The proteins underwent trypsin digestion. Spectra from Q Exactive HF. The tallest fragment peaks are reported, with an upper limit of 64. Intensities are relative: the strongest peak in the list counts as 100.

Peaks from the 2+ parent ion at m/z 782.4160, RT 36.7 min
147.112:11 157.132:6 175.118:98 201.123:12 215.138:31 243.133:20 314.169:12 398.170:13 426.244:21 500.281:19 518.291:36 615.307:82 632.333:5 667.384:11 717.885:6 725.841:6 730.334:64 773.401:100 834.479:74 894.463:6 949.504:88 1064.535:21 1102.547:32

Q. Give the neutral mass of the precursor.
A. 1562.817 Da, the result of (m/z minus 1.00728) times 2.

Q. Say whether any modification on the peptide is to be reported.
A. Negative.

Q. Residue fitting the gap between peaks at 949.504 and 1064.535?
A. A gap of 115.031 fits aspartate (D), residue mass 115.027.

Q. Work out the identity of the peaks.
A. y1 +R (175.118); y7 (834.479); y8 +D (949.504); y9 +D (1064.535); y12++ +ITR (717.885); b2 +EI (243.133); b4 +TR (500.281); b5 +D (615.307); b6 +D (730.334); a2 (215.138); p-H2O++ (773.401)

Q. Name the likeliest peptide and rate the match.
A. EITRDDAYVNVLR - high

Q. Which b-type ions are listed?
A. b2, b4, b5 and b6.

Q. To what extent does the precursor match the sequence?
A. Theoretical m/z = 782.4099, thus error = +7.8 ppm.